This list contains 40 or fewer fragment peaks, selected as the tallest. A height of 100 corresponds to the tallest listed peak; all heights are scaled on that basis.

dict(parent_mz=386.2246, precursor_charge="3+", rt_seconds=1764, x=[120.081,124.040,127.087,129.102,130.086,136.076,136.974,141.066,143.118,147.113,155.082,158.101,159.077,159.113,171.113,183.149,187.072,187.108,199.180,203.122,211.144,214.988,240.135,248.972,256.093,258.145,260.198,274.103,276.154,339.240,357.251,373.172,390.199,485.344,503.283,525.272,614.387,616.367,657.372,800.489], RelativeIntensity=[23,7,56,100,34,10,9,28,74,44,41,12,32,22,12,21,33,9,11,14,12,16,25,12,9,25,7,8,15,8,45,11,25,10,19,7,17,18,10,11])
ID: AVGESVEKPLK 99%
Formula: C51H89N13O17
Mass error: +1.8 ppm
Matched intensity: 44%
Backbone bonds with an ion: 7 of 10
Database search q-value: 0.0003
Observed mass: 1155.652 Da
Fragment ions:
- y1 +K, 147.113
- y2 +L, 260.198
- y3 +P, 357.251
- y4 +K, 485.344
- y5 +E, 614.387
- y7 +SV, 800.489
- b2 +AV, 171.113
- y1-H2O, 129.102
- y1-NH3, 130.086
- y3-H2O, 339.240
- b6-H2O, 525.272
- a2, 143.118
- internal GES-H2O, 256.093
- internal GES, 274.103
- internal VGES, 373.172

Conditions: This one is from Treponema denticola ATCC 35405. Conditions of this sample: strain: ATCC 35405. Cleavage enzyme: trypsin. Fragmentation: HCD; instrument: Q Exactive.